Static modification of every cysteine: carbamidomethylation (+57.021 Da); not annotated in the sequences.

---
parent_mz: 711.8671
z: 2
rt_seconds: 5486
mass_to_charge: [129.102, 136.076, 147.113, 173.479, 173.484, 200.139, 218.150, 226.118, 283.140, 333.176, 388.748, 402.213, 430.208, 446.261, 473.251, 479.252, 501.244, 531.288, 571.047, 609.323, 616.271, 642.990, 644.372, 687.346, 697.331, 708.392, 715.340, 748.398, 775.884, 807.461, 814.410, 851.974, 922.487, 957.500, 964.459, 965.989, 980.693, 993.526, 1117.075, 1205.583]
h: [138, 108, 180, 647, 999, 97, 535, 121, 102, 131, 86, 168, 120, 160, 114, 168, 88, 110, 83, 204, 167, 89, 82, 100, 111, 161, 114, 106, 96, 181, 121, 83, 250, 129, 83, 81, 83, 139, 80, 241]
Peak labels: 218.150 y2; 922.487 y8; 1205.583 b11; 609.323 y5; 807.461 y7; 147.113 y1; 402.213 a4; 616.271 b6; 708.392 y6; 446.261 y4; 993.526 y9; 129.102 y1-18; 333.176 y3; 226.118 b2; 814.410 b8; 430.208 b4; 473.251 a5; 715.340 b7; 697.331 b7-18; 136.076 imm Y; 283.140 b3; 687.346 a7; 200.139 y2-18; 501.244 b5
First choice: KN[Ammonia-loss]GFADVVYLDAK (70%)
Neutral mass: 1421.720 Da

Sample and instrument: Derived from Chlamydomonas reinhardtii. Recorded for this sample: material: soluble secretome of mating gametes; extract: SDS-PAGE gel slice, tryptic digest. Digest: trypsin. Mass spectrometer: Orbitrap Fusion. Fragmentation method: HCD.